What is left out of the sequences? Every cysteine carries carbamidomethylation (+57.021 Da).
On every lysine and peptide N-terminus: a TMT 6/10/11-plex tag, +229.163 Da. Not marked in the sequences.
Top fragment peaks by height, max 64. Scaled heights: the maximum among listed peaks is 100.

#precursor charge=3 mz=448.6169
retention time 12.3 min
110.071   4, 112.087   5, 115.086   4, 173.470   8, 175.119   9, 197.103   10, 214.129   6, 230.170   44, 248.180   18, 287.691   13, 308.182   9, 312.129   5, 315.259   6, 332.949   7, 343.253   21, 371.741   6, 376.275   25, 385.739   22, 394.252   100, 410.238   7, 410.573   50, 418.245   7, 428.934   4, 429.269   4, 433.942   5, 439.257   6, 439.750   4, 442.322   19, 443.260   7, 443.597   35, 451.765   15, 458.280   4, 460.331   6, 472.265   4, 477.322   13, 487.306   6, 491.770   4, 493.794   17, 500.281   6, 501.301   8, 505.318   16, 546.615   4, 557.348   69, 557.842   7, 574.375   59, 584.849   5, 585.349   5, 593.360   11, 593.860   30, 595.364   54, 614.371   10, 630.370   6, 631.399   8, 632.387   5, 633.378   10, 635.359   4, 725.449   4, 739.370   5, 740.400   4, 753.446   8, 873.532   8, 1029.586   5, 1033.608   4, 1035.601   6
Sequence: LVN[Deamidated]GRPTK, probability 0.99
Modified residues: deamidation on N3 | Calculated mass: 1342.8338 Da | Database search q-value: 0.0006 | Protein match: Translocon-associated protein subunit alpha (CTHT_0065860, G0SGC8) | Precursor neutral mass: 1342.829 Da
Peak annotations:
376.275 y1
477.322 y2
574.375 y3
287.691 y3(2+)
394.252 y5(2+)
451.765 y6(2+)
501.301 y7(2+)
343.253 b1
442.322 b2
557.348 b3
614.371 b4
385.739 b5(2+)
753.446 b5-NH3
315.259 a1
214.129 internal-GR
112.087 immonium R-NH3
230.170 cleaved tag

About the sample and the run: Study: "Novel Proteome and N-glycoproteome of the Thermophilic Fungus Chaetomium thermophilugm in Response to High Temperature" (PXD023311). The sample was sourced from Thermochaetoides thermophila. Experimental condition: strain: CGMCC 3.17990; material: mycelium; medium: CCM medium; time: 3 days growth; temperature: 30, 50 and 55 °C mixed in one TMT set; fraction: 16. Peptides were produced with trypsin as the protease. Which instrument and fragmentation? Q Exactive Plus and HCD.